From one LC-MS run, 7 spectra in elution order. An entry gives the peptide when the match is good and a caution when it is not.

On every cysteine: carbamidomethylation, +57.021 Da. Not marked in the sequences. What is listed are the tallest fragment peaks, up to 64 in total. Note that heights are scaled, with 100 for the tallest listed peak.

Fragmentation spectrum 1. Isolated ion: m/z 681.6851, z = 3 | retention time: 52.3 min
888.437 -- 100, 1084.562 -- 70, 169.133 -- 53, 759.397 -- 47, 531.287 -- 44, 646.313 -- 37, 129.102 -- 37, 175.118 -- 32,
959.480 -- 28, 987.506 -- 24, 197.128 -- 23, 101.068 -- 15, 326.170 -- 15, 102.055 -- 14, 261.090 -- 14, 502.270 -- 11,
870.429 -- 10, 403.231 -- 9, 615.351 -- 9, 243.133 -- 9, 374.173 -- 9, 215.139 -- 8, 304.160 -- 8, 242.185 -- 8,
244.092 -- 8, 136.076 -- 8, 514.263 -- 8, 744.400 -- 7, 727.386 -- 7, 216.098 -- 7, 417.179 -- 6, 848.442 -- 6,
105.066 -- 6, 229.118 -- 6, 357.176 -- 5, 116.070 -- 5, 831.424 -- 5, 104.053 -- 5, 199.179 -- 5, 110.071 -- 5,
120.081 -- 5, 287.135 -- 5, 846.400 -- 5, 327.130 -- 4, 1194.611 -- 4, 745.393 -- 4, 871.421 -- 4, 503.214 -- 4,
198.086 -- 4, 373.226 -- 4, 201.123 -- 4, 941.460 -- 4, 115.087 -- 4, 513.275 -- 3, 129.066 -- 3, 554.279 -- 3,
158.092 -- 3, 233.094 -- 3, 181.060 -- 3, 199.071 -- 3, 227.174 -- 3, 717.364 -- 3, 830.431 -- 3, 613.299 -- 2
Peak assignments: 175.118 -> y1 +R; 304.160 -> y2 +E; 403.231 -> y3 +V; 531.287 -> y4 +Q; 646.313 -> y5 +D; 759.397 -> y6 +L; 888.437 -> y7 +E; 987.506 -> y8 +V; 1084.562 -> y9 +P; 242.185 -> b2 +LK; 373.226 -> b3 +M; 502.270 -> b4 +E; 615.351 -> b5 +I; 744.400 -> b6 +E; 831.424 -> b7 +S; 959.480 -> b8 +Q; 158.092 -> y1-17; 287.135 -> y2-17; 513.275 -> y4-18; 514.263 -> y4-17; 870.429 -> y7-18; 1194.611 -> y10-18; 169.133 -> int. PV-28; 197.128 -> int. PV; 198.086 -> int. SQ-18; 201.123 -> int. VE-28; 215.139 -> int. EI-28; 216.098 -> int. SQ; 229.118 -> int. VE; 233.094 -> int. ME-28; 243.133 -> int. EI; 244.092 -> int. DQ; 261.090 -> int. ME; 326.170 -> int. PVE; 357.176 -> int. LDQ; 374.173 -> int. MEI; 503.214 -> int. MEIE; 554.279 -> int. PVELD; 102.055 -> immonium E; 104.053 -> immonium M
Leading candidate: LKMEIESQPVELDQVER
Assignment confidence: very high, 99%
Also possible: nothing close
Bond coverage: 15 of 16

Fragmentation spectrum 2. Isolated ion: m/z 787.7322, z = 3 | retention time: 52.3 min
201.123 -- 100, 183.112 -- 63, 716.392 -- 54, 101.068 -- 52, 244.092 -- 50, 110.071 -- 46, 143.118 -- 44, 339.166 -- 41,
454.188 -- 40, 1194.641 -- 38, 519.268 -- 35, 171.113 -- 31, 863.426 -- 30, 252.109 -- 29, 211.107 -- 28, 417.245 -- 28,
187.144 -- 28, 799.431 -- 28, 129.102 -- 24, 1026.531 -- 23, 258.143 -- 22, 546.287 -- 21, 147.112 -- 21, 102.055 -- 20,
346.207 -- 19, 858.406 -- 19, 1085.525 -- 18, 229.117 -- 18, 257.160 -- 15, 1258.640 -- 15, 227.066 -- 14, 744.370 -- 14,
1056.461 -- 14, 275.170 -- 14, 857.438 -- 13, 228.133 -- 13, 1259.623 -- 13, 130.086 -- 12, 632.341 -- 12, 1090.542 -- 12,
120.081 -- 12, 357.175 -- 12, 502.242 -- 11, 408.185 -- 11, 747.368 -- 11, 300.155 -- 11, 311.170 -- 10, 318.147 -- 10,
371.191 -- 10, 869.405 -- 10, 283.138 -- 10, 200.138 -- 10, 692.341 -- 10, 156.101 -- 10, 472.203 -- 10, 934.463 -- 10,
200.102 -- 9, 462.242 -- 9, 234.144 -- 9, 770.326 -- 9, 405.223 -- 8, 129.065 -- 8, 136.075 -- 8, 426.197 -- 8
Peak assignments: 147.112 -> y1 +K; 275.170 -> y2 +Q; 346.207 -> y3 +A; 417.245 -> y4 +A; 546.287 -> y5 +E; 716.392 -> y7 +GI; 863.426 -> y8 +M(+15.99); 1090.542 -> y10 +NI; 1258.640 -> y12 +PA; 229.117 -> b2 +EV; 357.175 -> b3 +Q; 472.203 -> b4 +D; 129.102 -> y1-18; 130.086 -> y1-17; 257.160 -> y2-18; 258.143 -> y2-17; 799.431 -> y8-64; 1194.641 -> y12-64; 211.107 -> b2-18; 339.166 -> b3-18; 454.188 -> b4-18; 1085.525 -> b10-18; 102.055 -> a1; 201.123 -> a2; 143.118 -> int. LG-28; 171.113 -> int. LG; 200.102 -> int. AQ; 200.138 -> int. VQ-28; 228.133 -> int. VQ; 244.092 -> int. QD; 252.109 -> int. HN; 283.138 -> int. NPA; 300.155 -> int. GIE; 318.147 -> int. IM(+15.99)G; 371.191 -> int. GIEA; 405.223 -> int. GPLH; 462.242 -> int. PLHN; 110.071 -> immonium H
Leading candidate: EVQDLGPLHNPANIM(+15.99)GIEAAQK
Assignment confidence: very high, 99%
Also possible: nothing close
Bond coverage: 12 of 21

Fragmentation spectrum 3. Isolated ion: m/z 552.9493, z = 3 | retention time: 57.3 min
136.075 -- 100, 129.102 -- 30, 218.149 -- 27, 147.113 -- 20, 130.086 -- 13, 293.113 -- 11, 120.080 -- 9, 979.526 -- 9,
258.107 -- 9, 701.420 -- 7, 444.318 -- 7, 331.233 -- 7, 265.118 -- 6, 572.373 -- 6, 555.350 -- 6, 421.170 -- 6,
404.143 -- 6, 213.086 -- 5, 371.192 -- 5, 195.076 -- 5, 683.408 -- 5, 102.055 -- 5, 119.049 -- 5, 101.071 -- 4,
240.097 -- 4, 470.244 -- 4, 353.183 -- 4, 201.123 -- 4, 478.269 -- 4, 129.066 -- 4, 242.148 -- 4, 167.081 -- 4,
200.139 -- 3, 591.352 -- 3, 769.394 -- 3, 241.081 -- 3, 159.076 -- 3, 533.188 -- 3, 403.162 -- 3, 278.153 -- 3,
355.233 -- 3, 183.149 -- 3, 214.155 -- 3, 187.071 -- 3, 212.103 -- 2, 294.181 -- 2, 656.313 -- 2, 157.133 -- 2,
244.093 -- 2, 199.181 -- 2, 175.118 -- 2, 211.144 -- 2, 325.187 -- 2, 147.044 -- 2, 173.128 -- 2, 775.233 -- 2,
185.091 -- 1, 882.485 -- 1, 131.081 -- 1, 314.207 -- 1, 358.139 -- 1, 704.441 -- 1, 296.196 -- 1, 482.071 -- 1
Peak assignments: 175.118 -> y1 +R; 470.244 -> y4 +THG; 656.313 -> y6 +AD; 769.394 -> y7 +L; 882.485 -> y8 +L; 979.526 -> y9 +P; 258.107 -> int. ADA; 371.192 -> int. ADAL; 421.170 -> int. YADA; 136.075 -> immonium Y
Leading candidate: SGYADALPLLADTHGR
Assignment confidence: high, 90%
Also possible: nothing close
Bond coverage: 6 of 15

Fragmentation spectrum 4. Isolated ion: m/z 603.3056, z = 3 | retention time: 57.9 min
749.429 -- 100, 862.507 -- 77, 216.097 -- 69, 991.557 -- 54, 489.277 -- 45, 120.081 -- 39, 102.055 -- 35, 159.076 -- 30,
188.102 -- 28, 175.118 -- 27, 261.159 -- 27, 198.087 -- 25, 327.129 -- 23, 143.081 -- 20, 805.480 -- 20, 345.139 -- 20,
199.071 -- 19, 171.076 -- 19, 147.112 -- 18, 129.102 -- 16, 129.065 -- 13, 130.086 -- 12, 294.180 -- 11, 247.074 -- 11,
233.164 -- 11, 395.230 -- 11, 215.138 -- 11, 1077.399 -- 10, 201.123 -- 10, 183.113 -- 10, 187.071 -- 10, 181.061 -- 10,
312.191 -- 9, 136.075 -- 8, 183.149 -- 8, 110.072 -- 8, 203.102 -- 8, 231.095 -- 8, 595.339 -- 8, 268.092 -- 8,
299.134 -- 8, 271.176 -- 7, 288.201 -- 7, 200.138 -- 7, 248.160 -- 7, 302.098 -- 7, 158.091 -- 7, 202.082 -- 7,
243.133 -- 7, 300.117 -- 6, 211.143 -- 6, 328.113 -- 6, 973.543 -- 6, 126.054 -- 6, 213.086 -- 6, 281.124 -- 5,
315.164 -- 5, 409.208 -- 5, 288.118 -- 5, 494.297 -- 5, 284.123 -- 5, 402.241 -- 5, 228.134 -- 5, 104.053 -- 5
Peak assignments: 147.112 -> y1 +K; 294.180 -> y2 +F; 247.074 -> b2 +MD; 129.102 -> y1-18; 130.086 -> y1-17; 104.053 -> immonium M; 120.081 -> immonium F
Leading candidate: MDVIGNNIANVNTTGFK
Assignment confidence: low, 60%
Also possible: VQGENTEKAVEEYIAK (very low, 10%); something unlisted (very low, 30%)
Different peptides fit this precursor.
Probable co-eluting peptide: NTELFLSNLR (2+), giving 175.118 -> y1; 216.097 -> b2; 288.201 -> y2; 345.139 -> b3; 489.277 -> y4; 749.429 -> y6; 991.557 -> y8

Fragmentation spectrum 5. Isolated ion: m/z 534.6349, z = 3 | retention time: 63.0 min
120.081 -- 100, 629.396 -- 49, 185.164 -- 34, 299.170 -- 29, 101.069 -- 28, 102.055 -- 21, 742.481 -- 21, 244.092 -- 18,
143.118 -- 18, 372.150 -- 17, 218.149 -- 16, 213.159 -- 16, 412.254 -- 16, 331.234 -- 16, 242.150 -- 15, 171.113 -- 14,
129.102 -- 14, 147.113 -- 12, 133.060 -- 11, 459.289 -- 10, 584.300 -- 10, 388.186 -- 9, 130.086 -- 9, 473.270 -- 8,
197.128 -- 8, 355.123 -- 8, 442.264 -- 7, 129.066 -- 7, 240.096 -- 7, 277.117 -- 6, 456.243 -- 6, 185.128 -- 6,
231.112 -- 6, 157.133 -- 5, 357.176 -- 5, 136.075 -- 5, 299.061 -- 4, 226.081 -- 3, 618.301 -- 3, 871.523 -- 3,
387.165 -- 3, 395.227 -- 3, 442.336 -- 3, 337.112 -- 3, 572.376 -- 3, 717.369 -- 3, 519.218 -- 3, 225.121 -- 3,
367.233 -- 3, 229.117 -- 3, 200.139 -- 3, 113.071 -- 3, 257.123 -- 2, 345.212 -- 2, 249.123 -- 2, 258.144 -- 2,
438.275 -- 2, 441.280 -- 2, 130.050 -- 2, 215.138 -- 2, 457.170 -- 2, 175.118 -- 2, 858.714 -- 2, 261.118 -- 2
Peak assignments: 147.113 -> y1 +K; 218.149 -> y2 +A; 331.234 -> y3 +I; 459.289 -> y4 +Q; 572.376 -> y5 +L; 629.396 -> y6 +G; 742.481 -> y7 +I; 871.523 -> y8 +E; 213.159 -> b2 +VI; 456.243 -> b4 +DQ; 584.300 -> b5 +Q; 129.102 -> y1-18; 130.086 -> y1-17; 200.139 -> y2-18; 441.280 -> y4-18; 442.264 -> y4-17; 185.164 -> a2; 143.118 -> int. IG-28; 157.133 -> int. IA-28; 171.113 -> int. IG; 185.128 -> int. IA; 229.117 -> int. ID; 242.150 -> int. LQ; 244.092 -> int. DQ; 249.123 -> int. FE-28; 257.123 -> int. QQ; 277.117 -> int. FE; 299.170 -> int. GLQ; 357.176 -> int. IDQ; 372.150 -> int. DQQ; 412.254 -> int. IGLQ; 519.218 -> int. DQQF; 102.055 -> immonium E; 120.081 -> immonium F
Leading candidate: VIDQQFEIGLQIAK
Assignment confidence: very high, 99%
Also possible: nothing close
Bond coverage: 11 of 13

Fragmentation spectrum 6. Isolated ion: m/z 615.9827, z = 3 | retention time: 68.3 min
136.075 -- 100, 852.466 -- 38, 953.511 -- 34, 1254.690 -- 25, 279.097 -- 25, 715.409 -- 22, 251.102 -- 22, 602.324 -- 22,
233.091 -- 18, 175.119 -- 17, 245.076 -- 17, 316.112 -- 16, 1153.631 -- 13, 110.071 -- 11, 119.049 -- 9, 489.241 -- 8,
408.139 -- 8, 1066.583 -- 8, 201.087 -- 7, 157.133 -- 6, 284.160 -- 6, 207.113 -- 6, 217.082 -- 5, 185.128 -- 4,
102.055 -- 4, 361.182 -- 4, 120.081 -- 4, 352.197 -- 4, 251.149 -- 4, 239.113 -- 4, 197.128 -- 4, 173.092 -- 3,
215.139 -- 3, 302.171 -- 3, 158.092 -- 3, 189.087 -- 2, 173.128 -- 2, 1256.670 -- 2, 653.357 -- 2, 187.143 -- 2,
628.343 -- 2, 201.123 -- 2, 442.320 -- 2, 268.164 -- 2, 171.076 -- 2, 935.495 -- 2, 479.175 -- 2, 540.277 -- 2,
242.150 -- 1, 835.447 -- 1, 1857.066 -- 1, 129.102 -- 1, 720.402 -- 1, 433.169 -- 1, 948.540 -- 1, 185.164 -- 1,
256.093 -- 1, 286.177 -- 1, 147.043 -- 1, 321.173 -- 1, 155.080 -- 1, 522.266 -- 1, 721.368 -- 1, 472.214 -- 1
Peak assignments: 175.119 -> y1 +R; 361.182 -> y3 +AD; 489.241 -> y4 +Q; 602.324 -> y5 +L; 715.409 -> y6 +L; 852.466 -> y7 +H; 953.511 -> y8 +T; 1153.631 -> y10 +SL; 279.097 -> b2 +YD; 408.139 -> b3 +E; 479.175 -> b4 +A; 158.092 -> y1-17; 472.214 -> y4-17; 835.447 -> y7-17; 935.495 -> y8-18; 251.102 -> a2; 157.133 -> int. AI-28; 171.076 -> int. TS-18; 173.092 -> int. EA-28; 173.128 -> int. SL-28; 185.128 -> int. AI; 187.143 -> int. IT-28; 189.087 -> int. TS; 197.128 -> int. IT-18; 201.087 -> int. EA; 201.123 -> int. SL; 215.139 -> int. IT; 217.082 -> int. DE-28; 239.113 -> int. TH; 242.150 -> int. LQ; 245.076 -> int. DE; 251.149 -> int. HL; 268.164 -> int. AIT-18; 284.160 -> int. ITS-18; 286.177 -> int. AIT; 302.171 -> int. ITS; 316.112 -> int. DEA; 352.197 -> int. LTH; 102.055 -> immonium E; 110.071 -> immonium H; 136.075 -> immonium Y
Leading candidate: YDEAITSLTHLLQADR
Assignment confidence: very high, 99%
Also possible: nothing close
Bond coverage: 11 of 15

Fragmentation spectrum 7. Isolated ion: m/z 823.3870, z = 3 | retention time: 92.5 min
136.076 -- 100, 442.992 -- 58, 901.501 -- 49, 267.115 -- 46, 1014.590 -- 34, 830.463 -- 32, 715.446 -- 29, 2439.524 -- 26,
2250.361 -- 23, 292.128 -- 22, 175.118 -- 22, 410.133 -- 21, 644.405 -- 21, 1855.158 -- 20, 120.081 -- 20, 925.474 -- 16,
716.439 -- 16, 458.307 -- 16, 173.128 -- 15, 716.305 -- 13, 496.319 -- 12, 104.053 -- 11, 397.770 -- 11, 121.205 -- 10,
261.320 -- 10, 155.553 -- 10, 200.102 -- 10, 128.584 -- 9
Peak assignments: 175.118 -> y1 +R; 458.307 -> y4 +ALV; 644.405 -> y6 +VS; 715.446 -> y7 +A; 830.463 -> y8 +D; 901.501 -> y9 +A; 1014.590 -> y10 +I; 410.133 -> b3 +MYD; 267.115 -> a2; 200.102 -> int. QA; 292.128 -> int. YQ; 104.053 -> immonium M; 120.081 -> immonium F; 136.076 -> immonium Y
Leading candidate: MYDMESFYQATSIADAVSALVR
Assignment confidence: high, 90%
Also possible: nothing close
Bond coverage: 8 of 21

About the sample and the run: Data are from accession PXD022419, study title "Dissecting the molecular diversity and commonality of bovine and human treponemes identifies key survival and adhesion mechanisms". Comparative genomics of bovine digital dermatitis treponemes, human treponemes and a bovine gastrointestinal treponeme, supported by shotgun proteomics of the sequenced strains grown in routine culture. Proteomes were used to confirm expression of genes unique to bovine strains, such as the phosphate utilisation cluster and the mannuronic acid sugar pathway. Experimental condition: material: cell pellet. enzyme=trypsin. Measurements were performed with Q Exactive as the instrument.